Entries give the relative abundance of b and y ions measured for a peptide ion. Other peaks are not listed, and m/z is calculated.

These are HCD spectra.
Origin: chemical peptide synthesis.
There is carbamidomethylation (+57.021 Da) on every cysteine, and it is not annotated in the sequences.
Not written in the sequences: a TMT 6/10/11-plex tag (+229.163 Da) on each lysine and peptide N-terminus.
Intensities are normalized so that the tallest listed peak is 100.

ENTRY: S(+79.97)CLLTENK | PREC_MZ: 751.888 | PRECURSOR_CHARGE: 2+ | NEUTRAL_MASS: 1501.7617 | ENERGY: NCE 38
|MZ|Intensity|Annotation|
|---|---|---|
|946.577|13.0|y6+|
|833.493|26.0|y5+|
|720.409|76.0|y4+|
|619.361|30.0|y3+|
|490.319|49.0|y2+|
|397.169|25.0|b1+|
|376.276|100.0|y1+|

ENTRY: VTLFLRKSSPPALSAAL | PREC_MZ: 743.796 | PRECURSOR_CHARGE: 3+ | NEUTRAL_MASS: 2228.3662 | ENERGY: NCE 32
|MZ|Intensity|Annotation|
|---|---|---|
|1014.125|66.6|b15++|
|978.606|100.0|b14++|
|951.075|16.7|y16++|
|935.090|100.0|b13++|
|878.548|83.3|b12++|
|745.977|50.0|b9++|
|739.435|33.3|y8+|
|329.239|16.7|b1+|
|203.139|83.3|y2+|
|132.102|33.3|y1+|

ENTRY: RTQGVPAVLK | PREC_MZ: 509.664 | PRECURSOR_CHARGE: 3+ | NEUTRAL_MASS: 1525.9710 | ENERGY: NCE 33
|MZ|Intensity|Annotation|
|---|---|---|
|939.557|12.0|b7+|
|771.467|49.0|b5+|
|756.518|65.0|y5+|
|672.399|12.0|b4+|
|659.465|42.0|y4+|
|588.428|47.0|y3+|
|576.359|20.0|b9++|
|519.817|51.0|b8++|
|489.360|100.0|y2+|
|470.282|52.0|b7++|
|434.764|25.0|b6++|
|386.237|61.0|b5++|
|378.763|65.0|y5++|
|376.276|97.0|y1+|
|336.703|24.0|b4++|
|308.192|6.0|b3++|

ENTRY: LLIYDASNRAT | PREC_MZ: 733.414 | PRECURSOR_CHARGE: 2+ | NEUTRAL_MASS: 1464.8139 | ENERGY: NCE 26
|MZ|Intensity|Annotation|
|---|---|---|
|1123.574|17.0|y10+|
|1119.625|1.0|b8+|
|1010.490|12.0|y9+|
|918.550|5.0|b6+|
|897.406|14.0|y8+|
|847.513|53.0|b5+|
|732.486|8.0|b4+|
|673.885|25.0|b10++|
|638.367|37.0|b9++|
|619.316|100.0|y6+|
|569.422|31.0|b3+|
|548.279|2.0|y5+|
|461.247|1.0|y4+|
|456.338|35.0|b2+|
|347.204|2.0|y3+|
|343.254|41.0|b1+|
|191.103|1.0|y2+|

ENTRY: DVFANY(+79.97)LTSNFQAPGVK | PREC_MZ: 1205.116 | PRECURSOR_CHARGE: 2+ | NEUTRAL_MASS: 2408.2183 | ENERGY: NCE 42
|MZ|Intensity|Annotation|
|---|---|---|
|1434.650|5.0|b10+|
|1176.657|4.0|y9+|
|1132.528|5.0|b7+|
|1019.444|18.0|b6+|
|828.514|4.0|y6+|
|776.414|37.0|b5+|
|700.456|22.0|y5+|
|662.371|30.0|b4+|
|629.418|100.0|y4+|
|591.334|48.0|b3+|
|532.366|12.0|y3+|
|475.344|9.0|y2+|
|444.266|51.0|b2+|
|376.276|54.0|y1+|
|345.197|97.0|b1+|

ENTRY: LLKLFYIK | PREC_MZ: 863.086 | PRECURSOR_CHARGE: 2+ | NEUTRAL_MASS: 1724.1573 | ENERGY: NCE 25
|MZ|Intensity|Annotation|
|---|---|---|
|1349.896|58.0|b7+|
|1269.833|17.0|y6+|
|1236.812|28.0|b6+|
|1073.749|33.0|b5+|
|926.680|25.0|b4+|
|912.576|37.0|y5+|
|813.596|32.0|b3+|
|799.492|36.0|y4+|
|691.962|26.0|y7++|
|675.452|29.0|b7++|
|652.423|35.0|y3+|
|618.910|9.0|b6++|
|489.360|29.0|y2+|
|456.338|17.0|b2+|
|376.276|100.0|y1+|
|343.254|15.0|b1+|

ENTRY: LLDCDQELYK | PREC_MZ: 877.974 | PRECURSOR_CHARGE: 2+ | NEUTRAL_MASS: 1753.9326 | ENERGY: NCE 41
|MZ|Intensity|Annotation|
|---|---|---|
|1412.693|3.0|y9+|
|1379.671|2.0|b9+|
|1299.609|4.0|y8+|
|1216.608|8.0|b8+|
|1184.582|6.0|y7+|
|1103.524|37.0|b7+|
|1024.551|4.0|y6+|
|974.481|25.0|b6+|
|909.524|12.0|y5+|
|846.423|69.0|b5+|
|781.466|9.0|y4+|
|731.396|10.0|b4+|
|652.423|27.0|y3+|
|571.365|83.0|b3+|
|539.339|48.0|y2+|
|456.338|33.0|b2+|
|376.276|58.0|y1+|
|343.254|100.0|b1+|

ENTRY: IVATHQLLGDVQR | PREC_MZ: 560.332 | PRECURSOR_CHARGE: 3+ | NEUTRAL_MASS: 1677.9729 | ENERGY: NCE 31
|MZ|Intensity|Annotation|
|---|---|---|
|1065.580|2.0|y9+|
|928.521|24.0|y8+|
|879.525|2.0|b6+|
|800.462|54.0|y7+|
|752.938|1.0|b12++|
|751.466|22.0|b5+|
|687.378|68.0|y6+|
|639.374|5.0|b10++|
|614.407|68.0|b4+|
|574.294|61.0|y5+|
|553.350|6.0|b8++|
|533.294|6.0|y9++|
|517.273|6.0|y4+|
|513.360|23.0|b3+|
|496.808|26.0|b7++|
|442.323|11.0|b2+|
|440.266|100.0|b6++|
|402.246|39.0|y3+|
|376.237|31.0|b5++|
|344.193|2.0|y6++|
|343.254|9.0|b1+|
|303.178|4.0|y2+|
|175.119|16.0|y1+|

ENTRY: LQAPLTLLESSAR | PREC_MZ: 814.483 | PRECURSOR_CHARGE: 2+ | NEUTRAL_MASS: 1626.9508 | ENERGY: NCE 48
|MZ|Intensity|Annotation|
|---|---|---|
|1285.711|4.0|y12+|
|1157.652|4.0|y11+|
|1086.615|8.0|y10+|
|989.563|2.0|y9+|
|966.619|4.0|b7+|
|876.479|5.0|y8+|
|853.534|15.0|b6+|
|775.431|5.0|y7+|
|752.487|15.0|b5+|
|662.347|7.0|y6+|
|639.403|5.0|b4+|
|549.263|6.0|y5+|
|542.350|65.0|b3+|
|471.313|92.0|b2+|
|420.220|39.0|y4+|
|343.254|100.0|b1+|
|333.188|8.0|y3+|
|246.156|12.0|y2+|
|175.119|55.0|y1+|

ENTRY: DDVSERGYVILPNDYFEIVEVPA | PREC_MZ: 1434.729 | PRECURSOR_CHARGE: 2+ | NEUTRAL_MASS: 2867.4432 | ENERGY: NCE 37
|MZ|Intensity|Annotation|
|---|---|---|
|1476.790|16.0|b11+|
|1363.706|12.0|b10+|
|1292.144|4.0|b20++|
|1250.621|6.0|b9+|
|1227.623|7.0|b19++|
|1178.089|13.0|b18++|
|1155.586|3.0|y20++|
|1151.553|3.0|b8+|
|1121.547|77.0|b17++|
|1057.026|23.0|b16++|
|983.491|30.0|b15++|
|931.468|3.0|b6+|
|903.482|2.0|y8+|
|901.960|100.0|b14++|
|844.446|3.0|b13++|
|787.425|4.0|b12++|
|775.367|5.0|b5+|
|738.898|36.0|b11++|
|646.325|4.0|b4+|
|559.292|6.0|b3+|
|460.224|33.0|b2+|
|345.197|12.0|b1+|
|286.176|3.0|y3+|
|187.108|34.0|y2+|

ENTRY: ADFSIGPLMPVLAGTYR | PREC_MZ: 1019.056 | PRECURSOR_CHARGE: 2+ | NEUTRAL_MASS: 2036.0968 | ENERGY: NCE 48
|MZ|Intensity|Annotation|
|---|---|---|
|1621.877|1.0|y15+|
|1274.693|3.0|y12+|
|1217.671|2.0|y11+|
|1161.618|1.0|b9+|
|1030.577|5.0|b8+|
|1007.534|2.0|y9+|
|917.493|2.0|b7+|
|876.494|6.0|y8+|
|820.440|24.0|b6+|
|779.441|1.0|y7+|
|763.419|8.0|b5+|
|680.373|3.0|y6+|
|650.335|38.0|b4+|
|567.289|5.0|y5+|
|563.303|26.0|b3+|
|496.251|5.0|y4+|
|439.230|3.0|y3+|
|416.234|100.0|b2+|
|338.182|7.0|y2+|
|301.207|23.0|b1+|
|175.119|22.0|y1+|

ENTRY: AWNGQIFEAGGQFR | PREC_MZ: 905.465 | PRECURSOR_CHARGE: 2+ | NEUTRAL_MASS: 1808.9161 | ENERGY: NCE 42
|MZ|Intensity|Annotation|
|---|---|---|
|1509.723|2.0|y13+|
|1323.644|4.0|y12+|
|1209.601|6.0|y11+|
|1175.605|3.0|b8+|
|1152.580|2.0|y10+|
|1046.562|4.0|b7+|
|1024.521|5.0|y9+|
|911.437|7.0|y8+|
|899.494|10.0|b6+|
|786.410|34.0|b5+|
|764.369|5.0|y7+|
|658.351|13.0|b4+|
|635.326|29.0|y6+|
|601.330|15.0|b3+|
|564.289|9.0|y5+|
|507.267|4.0|y4+|
|487.287|22.0|b2+|
|450.246|5.0|y3+|
|322.187|11.0|y2+|
|301.207|100.0|b1+|
|175.119|43.0|y1+|